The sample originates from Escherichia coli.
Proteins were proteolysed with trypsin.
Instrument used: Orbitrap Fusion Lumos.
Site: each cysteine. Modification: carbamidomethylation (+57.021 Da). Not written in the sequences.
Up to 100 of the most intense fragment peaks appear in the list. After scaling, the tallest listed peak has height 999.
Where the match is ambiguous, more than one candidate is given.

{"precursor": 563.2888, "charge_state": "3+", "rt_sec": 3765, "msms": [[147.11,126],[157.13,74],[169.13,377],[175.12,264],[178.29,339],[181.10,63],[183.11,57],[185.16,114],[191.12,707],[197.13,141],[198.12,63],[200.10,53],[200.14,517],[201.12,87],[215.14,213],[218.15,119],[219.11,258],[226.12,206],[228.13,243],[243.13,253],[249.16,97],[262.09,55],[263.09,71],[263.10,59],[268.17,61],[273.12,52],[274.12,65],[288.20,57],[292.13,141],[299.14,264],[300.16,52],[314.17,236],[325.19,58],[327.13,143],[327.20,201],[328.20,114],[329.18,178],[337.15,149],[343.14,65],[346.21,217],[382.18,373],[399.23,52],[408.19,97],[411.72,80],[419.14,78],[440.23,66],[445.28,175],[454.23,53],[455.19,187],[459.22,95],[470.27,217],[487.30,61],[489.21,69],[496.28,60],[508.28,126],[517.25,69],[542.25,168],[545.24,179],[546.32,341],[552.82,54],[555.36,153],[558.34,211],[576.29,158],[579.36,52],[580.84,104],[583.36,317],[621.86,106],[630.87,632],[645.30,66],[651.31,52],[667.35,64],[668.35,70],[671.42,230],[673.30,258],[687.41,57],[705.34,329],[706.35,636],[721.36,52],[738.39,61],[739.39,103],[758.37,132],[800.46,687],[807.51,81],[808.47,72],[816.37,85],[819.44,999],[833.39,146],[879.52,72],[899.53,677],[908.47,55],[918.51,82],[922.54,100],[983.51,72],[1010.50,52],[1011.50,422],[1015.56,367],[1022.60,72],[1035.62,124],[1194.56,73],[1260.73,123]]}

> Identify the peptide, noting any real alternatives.
1) AFYYQPVLCTVQAK - 99%

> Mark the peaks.
  147.11 y1
  218.15 y2
  346.21 y3
  445.28 y4
  546.32 y5
  706.35 y6
  819.44 y7
  918.51 y8
  1015.56 y9
  508.28 y9^2
  219.11 b2
  382.18 b3
  545.24 b4
  673.30 b5
  200.14 y2-H2O
  201.12 y2-NH3
  328.20 y3-H2O
  329.18 y3-NH3
  191.12 a2
  517.25 a4
  645.30 a5
  325.19 internal-QPV
  455.19 internal-YYQ
  489.21 internal-CTVQ